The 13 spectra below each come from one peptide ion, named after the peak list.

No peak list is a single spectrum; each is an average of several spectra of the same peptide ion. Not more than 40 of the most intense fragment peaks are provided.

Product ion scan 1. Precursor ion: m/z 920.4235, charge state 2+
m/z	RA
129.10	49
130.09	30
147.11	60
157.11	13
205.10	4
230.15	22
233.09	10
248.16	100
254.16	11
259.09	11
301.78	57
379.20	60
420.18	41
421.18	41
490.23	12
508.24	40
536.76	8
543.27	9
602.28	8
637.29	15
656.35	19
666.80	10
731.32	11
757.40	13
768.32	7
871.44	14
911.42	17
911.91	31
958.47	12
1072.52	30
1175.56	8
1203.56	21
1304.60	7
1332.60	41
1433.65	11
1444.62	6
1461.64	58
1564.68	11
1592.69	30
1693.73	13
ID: RPTGMLTNSNMEEMTK
Certainty: 0.99
Other contenders: -
PTMs: none
Interpreted peaks:
- 129.10: y1-H2O
- 130.09: y1-NH3
- 147.11: y1
- 205.10: internal-MT-CO
- 230.15: y2-H2O
- 233.09: internal-MT
- 248.16: y2
- 254.16: b2
- 259.09: internal-EE
- 379.20: y3
- 490.23: y4-H2O
- 508.24: y4
- 536.76: b10++
- 543.27: b5
- 602.28: b11++
- 637.29: y5
- 656.35: b6
- 666.80: b12++
- 731.32: b13++
- 757.40: b7
- 768.32: y6
- 871.44: b8
- 911.42: precursor-H2O++
- 911.91: precursor-NH3++
- 958.47: b9
- 1072.52: b10
- 1175.56: a11
- 1203.56: b11
- 1304.60: a12
- 1332.60: b12
- 1433.65: a13
- 1444.62: b13-NH3
- 1461.64: b13
- 1564.68: a14
- 1592.69: b14
- 1693.73: b15

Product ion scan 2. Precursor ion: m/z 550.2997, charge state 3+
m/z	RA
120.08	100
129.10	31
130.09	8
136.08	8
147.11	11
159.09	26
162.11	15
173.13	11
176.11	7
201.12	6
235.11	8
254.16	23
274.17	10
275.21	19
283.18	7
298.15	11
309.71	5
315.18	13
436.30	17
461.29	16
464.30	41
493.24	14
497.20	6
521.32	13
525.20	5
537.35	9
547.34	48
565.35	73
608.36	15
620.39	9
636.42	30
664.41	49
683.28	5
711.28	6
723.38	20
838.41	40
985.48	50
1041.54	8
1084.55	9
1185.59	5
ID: RPPITVFDDFWKK
Certainty: 0.99
Other contenders: -
PTMs: none
Interpreted peaks:
- 120.08: immonium F
- 129.10: y1-H2O
- 130.09: y1-NH3
- 147.11: y1
- 159.09: immonium W
- 173.13: internal-TV-CO
- 176.11: b3++
- 201.12: internal-TV
- 254.16: b2
- 274.17: b5-H2O++
- 275.21: y2
- 283.18: b5++
- 315.18: internal-WK
- 436.30: a4
- 461.29: y3
- 464.30: b4
- 493.24: y7++
- 525.20: internal-FDDF
- 537.35: a5
- 547.34: b5-H2O
- 565.35: b5
- 608.36: y4
- 636.42: a6
- 664.41: b6
- 723.38: y5
- 838.41: y6
- 985.48: y7
- 1041.54: b9
- 1084.55: y8
- 1185.59: y9

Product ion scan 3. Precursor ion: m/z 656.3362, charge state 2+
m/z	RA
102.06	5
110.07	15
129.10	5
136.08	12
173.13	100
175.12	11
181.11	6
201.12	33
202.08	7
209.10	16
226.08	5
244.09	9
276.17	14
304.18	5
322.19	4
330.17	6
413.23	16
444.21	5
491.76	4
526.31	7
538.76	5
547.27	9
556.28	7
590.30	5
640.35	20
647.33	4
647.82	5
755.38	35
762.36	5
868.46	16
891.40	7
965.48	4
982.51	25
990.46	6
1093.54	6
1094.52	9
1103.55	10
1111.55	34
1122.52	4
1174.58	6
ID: SIENLDNLHTR
Certainty: 0.99
Other contenders: -
PTMs: none
Interpreted peaks:
- 102.06: immonium E
- 110.07: immonium H
- 173.13: a2
- 175.12: y1
- 201.12: b2
- 226.08: internal-EN-H2O
- 244.09: internal-EN
- 276.17: y2
- 330.17: b3
- 413.23: y3
- 444.21: b4
- 491.76: y8++
- 526.31: y4
- 547.27: y9-H2O++
- 556.28: y9++
- 640.35: y5
- 647.33: precursor-H2O++
- 647.82: precursor-NH3++
- 755.38: y6
- 868.46: y7
- 965.48: y8-NH3
- 982.51: y8
- 1093.54: y9-H2O
- 1094.52: y9-NH3
- 1111.55: y9

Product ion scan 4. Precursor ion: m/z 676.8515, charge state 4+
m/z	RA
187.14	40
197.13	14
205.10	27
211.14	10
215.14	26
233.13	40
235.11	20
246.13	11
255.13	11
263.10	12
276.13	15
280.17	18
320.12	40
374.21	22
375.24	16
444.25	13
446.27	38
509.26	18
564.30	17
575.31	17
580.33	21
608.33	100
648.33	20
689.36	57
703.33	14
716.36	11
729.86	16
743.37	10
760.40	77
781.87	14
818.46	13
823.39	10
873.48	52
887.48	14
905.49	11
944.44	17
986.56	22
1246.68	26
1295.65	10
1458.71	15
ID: RHNTVPLSFADGYPYLLANEASLR
Certainty: 0.99
Other contenders: -
PTMs: none
Interpreted peaks:
- 197.13: internal-VP
- 211.14: internal-PL
- 235.11: internal-SF
- 246.13: b4-H2O++
- 255.13: b4++
- 374.21: internal-PYL
- 375.24: y3
- 444.25: b8-H2O++
- 446.27: y4
- 509.26: b4
- 575.31: y5
- 580.33: a5
- 608.33: b5
- 648.33: b12++
- 689.36: y6
- 729.86: b13++
- 743.37: y7-NH3
- 760.40: y7
- 818.46: b7
- 873.48: y8
- 887.48: b8-H2O
- 905.49: b8
- 986.56: y9
- 1246.68: y11
- 1295.65: b12
- 1458.71: b13

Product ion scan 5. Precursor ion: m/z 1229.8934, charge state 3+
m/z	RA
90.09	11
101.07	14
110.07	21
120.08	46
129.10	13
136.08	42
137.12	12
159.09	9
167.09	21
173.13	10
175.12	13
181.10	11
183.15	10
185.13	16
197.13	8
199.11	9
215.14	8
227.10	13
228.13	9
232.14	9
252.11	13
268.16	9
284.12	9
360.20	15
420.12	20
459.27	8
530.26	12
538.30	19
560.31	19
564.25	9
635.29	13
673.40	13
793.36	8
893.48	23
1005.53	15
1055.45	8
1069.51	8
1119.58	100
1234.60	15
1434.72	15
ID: SPQHNASAFDAN(deam)GFYC(cam)SGDLISIDPEGYITVQGR
Certainty: 0.90
Other contenders: -
PTMs: deamidation on N12 and carbamidomethylation on C16
Interpreted peaks:
- 101.07: immonium Q
- 110.07: immonium H
- 120.08: immonium F
- 136.08: immonium Y
- 175.12: y1
- 197.13: internal-IT-H2O
- 199.11: internal-PE-CO
- 215.14: internal-IT
- 227.10: internal-PE
- 228.13: internal-VQ
- 232.14: y2
- 252.11: internal-HN
- 284.12: internal-PEG
- 360.20: y3
- 420.12: internal-C(cam)SGD
- 459.27: y4
- 560.31: y5
- 564.25: b5
- 635.29: b6
- 673.40: y6
- 793.36: b8
- 893.48: y8
- 1055.45: b10
- 1119.58: y10
- 1234.60: y11
- 1434.72: y13

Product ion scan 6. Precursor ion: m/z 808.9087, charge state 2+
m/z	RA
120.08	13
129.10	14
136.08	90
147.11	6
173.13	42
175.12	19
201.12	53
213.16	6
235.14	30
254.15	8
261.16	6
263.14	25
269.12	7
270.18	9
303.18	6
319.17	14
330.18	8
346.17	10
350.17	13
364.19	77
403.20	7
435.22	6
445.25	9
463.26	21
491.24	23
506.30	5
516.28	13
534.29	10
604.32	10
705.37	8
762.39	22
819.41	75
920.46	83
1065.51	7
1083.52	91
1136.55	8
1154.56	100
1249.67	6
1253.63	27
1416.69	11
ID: SIYVAYTGGTIGMQR
Certainty: 0.99
Other contenders: -
PTMs: none
Interpreted peaks:
- 136.08: immonium Y
- 173.13: a2
- 175.12: y1
- 201.12: b2
- 235.14: internal-YV-CO
- 263.14: internal-YV
- 303.18: y2
- 346.17: b3-H2O
- 364.19: b3
- 403.20: internal-TIGM
- 435.22: internal-VAYT
- 445.25: b4-H2O
- 463.26: b4
- 491.24: y4
- 506.30: a5
- 516.28: b5-H2O
- 534.29: b5
- 604.32: y5
- 705.37: y6
- 762.39: y7
- 819.41: y8
- 920.46: y9
- 1065.51: y10-H2O
- 1083.52: y10
- 1136.55: y11-H2O
- 1154.56: y11
- 1253.63: y12
- 1416.69: y13

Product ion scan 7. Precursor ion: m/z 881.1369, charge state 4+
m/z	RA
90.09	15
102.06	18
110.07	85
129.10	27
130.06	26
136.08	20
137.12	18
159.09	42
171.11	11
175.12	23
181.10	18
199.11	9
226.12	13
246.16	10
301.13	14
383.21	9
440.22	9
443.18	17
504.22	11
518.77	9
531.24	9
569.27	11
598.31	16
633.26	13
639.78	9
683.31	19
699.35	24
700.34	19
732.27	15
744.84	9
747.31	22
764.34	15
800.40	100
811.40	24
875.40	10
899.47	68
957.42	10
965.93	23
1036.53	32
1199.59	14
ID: RM(ox)AEENKWTDNAEPTEDSSDYHVTTSQHAR
Certainty: 0.99
Other contenders: -
PTMs: oxidation on M2
Interpreted peaks:
- 102.06: immonium E
- 110.07: immonium H
- 136.08: immonium Y
- 159.09: immonium W
- 171.11: internal-PT-CO
- 175.12: y1
- 181.10: internal-PT-H2O
- 199.11: internal-PT
- 246.16: y2
- 301.13: internal-YH
- 383.21: y3
- 440.22: b4-CH4SO
- 443.18: internal-PTED
- 504.22: b4
- 518.77: y9++
- 531.24: b8++
- 569.27: b5-CH4SO
- 598.31: y5
- 633.26: b5
- 683.31: b6-CH4SO
- 699.35: y6
- 744.84: y13++
- 747.31: b6
- 800.40: y7
- 811.40: b7-CH4SO
- 875.40: b7
- 899.47: y8
- 957.42: y17-NH3++
- 965.93: y17++
- 1036.53: y9
- 1199.59: y10

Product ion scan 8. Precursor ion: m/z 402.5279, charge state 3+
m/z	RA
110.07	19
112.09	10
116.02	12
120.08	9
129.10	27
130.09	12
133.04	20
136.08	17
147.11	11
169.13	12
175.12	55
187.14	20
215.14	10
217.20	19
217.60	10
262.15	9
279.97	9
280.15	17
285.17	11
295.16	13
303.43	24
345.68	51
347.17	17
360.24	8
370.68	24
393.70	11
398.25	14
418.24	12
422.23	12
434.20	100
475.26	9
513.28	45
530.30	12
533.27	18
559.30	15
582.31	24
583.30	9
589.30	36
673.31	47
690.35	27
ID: RQLDC(cam)VSGDR
Certainty: 0.99
Other contenders: -
PTMs: carbamidomethylation on C5
Interpreted peaks:
- 112.09: immonium R-NH3
- 133.04: immonium C(cam)
- 175.12: y1
- 217.60: y4++
- 285.17: b2
- 347.17: y3
- 398.25: b3
- 434.20: y4
- 513.28: b4
- 533.27: y5
- 673.31: b5

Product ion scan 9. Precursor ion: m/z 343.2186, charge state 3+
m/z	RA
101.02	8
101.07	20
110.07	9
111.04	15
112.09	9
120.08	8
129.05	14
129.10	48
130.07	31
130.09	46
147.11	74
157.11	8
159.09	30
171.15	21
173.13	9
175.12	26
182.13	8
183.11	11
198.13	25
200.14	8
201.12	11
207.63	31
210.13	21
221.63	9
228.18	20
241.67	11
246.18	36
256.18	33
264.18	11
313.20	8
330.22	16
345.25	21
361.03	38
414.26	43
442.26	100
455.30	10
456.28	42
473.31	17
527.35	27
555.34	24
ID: RVWIQVVK
Certainty: 0.99
Other contenders: -
PTMs: none
Interpreted peaks:
- 101.07: immonium Q
- 112.09: immonium R-NH3
- 120.08: b2-NH3++
- 129.10: y1-H2O
- 130.09: y1-NH3
- 147.11: y1
- 159.09: immonium W
- 173.13: y3++
- 221.63: b3++
- 228.18: a2
- 246.18: y2
- 256.18: b2
- 345.25: y3
- 414.26: a3
- 442.26: b3
- 455.30: y4-H2O
- 456.28: y4-NH3
- 473.31: y4
- 527.35: a4
- 555.34: b4

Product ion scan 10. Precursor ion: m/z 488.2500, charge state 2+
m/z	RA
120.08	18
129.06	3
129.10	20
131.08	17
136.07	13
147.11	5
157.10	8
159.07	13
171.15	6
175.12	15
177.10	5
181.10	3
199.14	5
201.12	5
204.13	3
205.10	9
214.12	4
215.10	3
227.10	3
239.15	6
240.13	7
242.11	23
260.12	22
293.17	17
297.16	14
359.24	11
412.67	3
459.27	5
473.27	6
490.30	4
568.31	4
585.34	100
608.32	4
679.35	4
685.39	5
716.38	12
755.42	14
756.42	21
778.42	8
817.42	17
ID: SATMPEAIR
Certainty: 0.99
Other contenders: -
PTMs: none
Interpreted peaks:
- 131.08: a2
- 159.07: b2
- 175.12: y1
- 227.10: internal-PE
- 242.11: b3-H2O
- 260.12: b3
- 293.17: y5++
- 359.24: y3
- 568.31: y5-NH3
- 585.34: y5
- 716.38: y6
- 817.42: y7

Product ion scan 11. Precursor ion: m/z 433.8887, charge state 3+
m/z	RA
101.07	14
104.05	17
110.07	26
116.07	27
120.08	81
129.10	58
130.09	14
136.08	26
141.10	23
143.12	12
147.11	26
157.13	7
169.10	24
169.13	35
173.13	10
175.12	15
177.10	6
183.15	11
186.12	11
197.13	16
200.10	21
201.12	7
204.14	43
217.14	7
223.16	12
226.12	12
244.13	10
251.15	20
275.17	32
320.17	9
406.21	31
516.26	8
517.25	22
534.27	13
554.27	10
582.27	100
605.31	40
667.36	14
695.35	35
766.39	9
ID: RYDFLAQMAGK
Certainty: 0.99
Other contenders: -
PTMs: none
Interpreted peaks:
- 101.07: immonium Q
- 104.05: immonium M
- 120.08: immonium F
- 129.10: y1-H2O
- 130.09: y1-NH3
- 136.08: immonium Y
- 147.11: y1
- 186.12: y2-H2O
- 200.10: internal-AQ
- 204.14: y2
- 275.17: y3
- 320.17: b2
- 406.21: y4
- 517.25: y5-NH3
- 534.27: y5
- 554.27: a4
- 582.27: b4
- 605.31: y6
- 667.36: a5
- 695.35: b5
- 766.39: b6

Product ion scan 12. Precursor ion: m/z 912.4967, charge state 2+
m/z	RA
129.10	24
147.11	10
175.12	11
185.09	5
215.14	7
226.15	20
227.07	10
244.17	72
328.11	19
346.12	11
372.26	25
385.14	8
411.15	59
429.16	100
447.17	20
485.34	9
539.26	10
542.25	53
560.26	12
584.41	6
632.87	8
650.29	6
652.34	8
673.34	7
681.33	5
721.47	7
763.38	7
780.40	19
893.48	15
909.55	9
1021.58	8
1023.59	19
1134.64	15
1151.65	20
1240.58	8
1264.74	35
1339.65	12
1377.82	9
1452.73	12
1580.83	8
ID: (ac)-SDTTILQNSTHVIKPK
Certainty: 0.99
Other contenders: -
PTMs: acetylation on the N-terminus
Interpreted peaks:
- 129.10: y1-H2O
- 147.11: y1
- 215.14: internal-TI
- 226.15: y2-H2O
- 227.07: b2-H2O
- 244.17: y2
- 328.11: b3-H2O
- 346.12: b3
- 372.26: y3
- 429.16: b4-H2O
- 447.17: b4
- 485.34: y4
- 542.25: b5-H2O
- 560.26: b5
- 584.41: y5
- 632.87: y11++
- 673.34: b6
- 721.47: y6
- 909.55: y8
- 1023.59: y9
- 1134.64: y10-NH3
- 1151.65: y10
- 1240.58: b11
- 1264.74: y11
- 1339.65: b12
- 1377.82: y12
- 1452.73: b13
- 1580.83: b14

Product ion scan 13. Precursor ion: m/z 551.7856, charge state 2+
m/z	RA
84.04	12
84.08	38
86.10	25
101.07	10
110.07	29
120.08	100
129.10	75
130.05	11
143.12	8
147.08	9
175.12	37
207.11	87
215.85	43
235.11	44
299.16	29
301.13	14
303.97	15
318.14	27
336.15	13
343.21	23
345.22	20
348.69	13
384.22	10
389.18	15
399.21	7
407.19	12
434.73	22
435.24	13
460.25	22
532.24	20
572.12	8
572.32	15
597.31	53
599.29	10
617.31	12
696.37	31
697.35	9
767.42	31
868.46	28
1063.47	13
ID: SFTAVHDVAR
Certainty: 0.99
Other contenders: -
PTMs: none
Interpreted peaks:
- 110.07: immonium H
- 120.08: immonium F
- 175.12: y1
- 207.11: a2
- 235.11: b2
- 299.16: y5++
- 318.14: b3-H2O
- 336.15: b3
- 345.22: y3
- 348.69: y6++
- 389.18: b4-H2O
- 407.19: b4
- 434.73: y8++
- 460.25: y4
- 597.31: y5
- 696.37: y6
- 767.42: y7
- 868.46: y8

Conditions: The analysed material came from Escherichia coli. Method used for fragmentation: HCD.